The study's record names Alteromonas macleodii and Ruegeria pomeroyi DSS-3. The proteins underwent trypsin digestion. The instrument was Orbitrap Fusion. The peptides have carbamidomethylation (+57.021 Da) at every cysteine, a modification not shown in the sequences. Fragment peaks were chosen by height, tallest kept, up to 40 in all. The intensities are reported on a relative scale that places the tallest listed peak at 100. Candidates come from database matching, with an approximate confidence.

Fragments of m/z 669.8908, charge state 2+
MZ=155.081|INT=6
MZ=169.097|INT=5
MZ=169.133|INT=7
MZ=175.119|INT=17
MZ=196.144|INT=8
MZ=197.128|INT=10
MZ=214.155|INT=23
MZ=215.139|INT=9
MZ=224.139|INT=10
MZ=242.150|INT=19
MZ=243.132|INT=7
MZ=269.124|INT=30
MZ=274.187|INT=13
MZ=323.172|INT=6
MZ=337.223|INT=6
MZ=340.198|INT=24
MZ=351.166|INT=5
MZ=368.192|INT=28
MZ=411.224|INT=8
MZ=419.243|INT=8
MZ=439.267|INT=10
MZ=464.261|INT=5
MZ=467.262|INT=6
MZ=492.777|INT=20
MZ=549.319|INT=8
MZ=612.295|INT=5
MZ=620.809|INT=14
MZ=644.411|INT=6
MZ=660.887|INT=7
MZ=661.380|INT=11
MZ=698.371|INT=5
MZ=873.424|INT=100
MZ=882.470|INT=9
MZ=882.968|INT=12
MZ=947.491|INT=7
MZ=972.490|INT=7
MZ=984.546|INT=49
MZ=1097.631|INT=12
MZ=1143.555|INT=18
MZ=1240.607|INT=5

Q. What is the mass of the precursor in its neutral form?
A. 1337.767 Da, which is the difference m/z − 1.00728 multiplied by 2.

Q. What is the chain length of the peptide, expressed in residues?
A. Number of residues: 11.

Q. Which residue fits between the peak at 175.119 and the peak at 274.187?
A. The observed gap, 99.068, agrees with the residue mass of valine (V), 99.068.

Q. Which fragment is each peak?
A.
175.119 → y1
214.155 → a2
224.139 → b2-H2O
242.150 → b2
274.187 → y2
337.223 → b3-H2O
492.777 → y8^2+
549.319 → y9^2+
644.411 → y5
660.887 → precursor-H2O^2+
661.380 → precursor-NH3^2+
984.546 → y8
1097.631 → y9

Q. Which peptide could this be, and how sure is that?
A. QILPNEKIEVR
Match confidence: 0.99
Likely co-fragmented peptide: VPGNVPNQDMLR/2 at m/z 670.34, with b2 197.128, b4 368.192, y3 419.243, b5 467.262, y7 873.424, y8 972.490, y10 1143.555, y11 1240.607